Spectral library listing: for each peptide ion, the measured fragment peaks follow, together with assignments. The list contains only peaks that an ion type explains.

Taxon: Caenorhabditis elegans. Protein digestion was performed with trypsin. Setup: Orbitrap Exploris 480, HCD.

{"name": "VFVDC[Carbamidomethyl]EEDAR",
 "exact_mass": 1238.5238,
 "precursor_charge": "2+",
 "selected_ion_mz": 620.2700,
 "productMz": [120.080,175.119,219.148,246.155,247.143,570.731,779.292,894.321,993.391,1140.456],
 "h": [6861,2122,10000,2478,6603,686,3067,8799,9356,1024],
 "ion": ["immonium F","y1","a2","y2","b2","y9(2+)","y6","y7","y8","y9"]}
Confidence in the match: 99%

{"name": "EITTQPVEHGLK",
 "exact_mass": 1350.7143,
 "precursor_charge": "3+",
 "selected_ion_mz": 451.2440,
 "productMz": [129.102,130.086,147.112,215.138,225.122,317.217,326.170,390.223,445.740,454.272,546.289,555.298,583.319,682.386,761.427,779.437,890.465],
 "h": [4880,2181,2186,6001,836,1121,1927,5186,4795,1302,799,624,2198,1048,592,10000,983],
 "ion": ["y1-18","y1-17","y1","a2","b2-18","y3","b3-18","y7(2+)","y8-17(2+)","y4","y10-18(2+)","y10(2+)","y5","y6","y7-18","y7","y8-17"]}
Confidence in the match: 99%

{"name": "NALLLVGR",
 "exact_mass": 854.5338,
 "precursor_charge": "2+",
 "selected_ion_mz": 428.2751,
 "productMz": [157.106,158.091,175.118,186.087,215.113,232.141,271.176,282.142,299.171,314.180,331.206,444.289,557.373,670.457],
 "h": [969,9047,8293,4924,1458,1246,1714,879,4950,1642,1508,6969,10000,8623],
 "ion": ["y1-18","a2","y1","b2","y2-17","y2","a3","b3-17","b3","y3-17","y3","y4","y5","y6"]}
Confidence in the match: 99%

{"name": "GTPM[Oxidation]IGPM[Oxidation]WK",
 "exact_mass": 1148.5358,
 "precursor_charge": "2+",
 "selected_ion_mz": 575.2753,
 "productMz": [129.102,130.086,131.081,147.112,159.075,159.092,238.117,333.192,358.178,464.240,496.238,555.255,566.267,577.272,634.299,683.384,747.380,830.423,894.416,927.471,991.464],
 "h": [2117,590,827,1680,636,900,1350,934,921,4803,10000,460,3348,1046,2973,1094,3256,1465,1563,949,660],
 "ion": ["y1-18","y1-17","a2","y1","b2","immonium W","b3-18","y2","int(PM[Oxidation]I)","y8-64(2+)","y8(2+)","b6-18","p-18(2+)","y4","y5","y6-64","y6","y7-64","y7","y8-64","y8"]}
Confidence in the match: 99%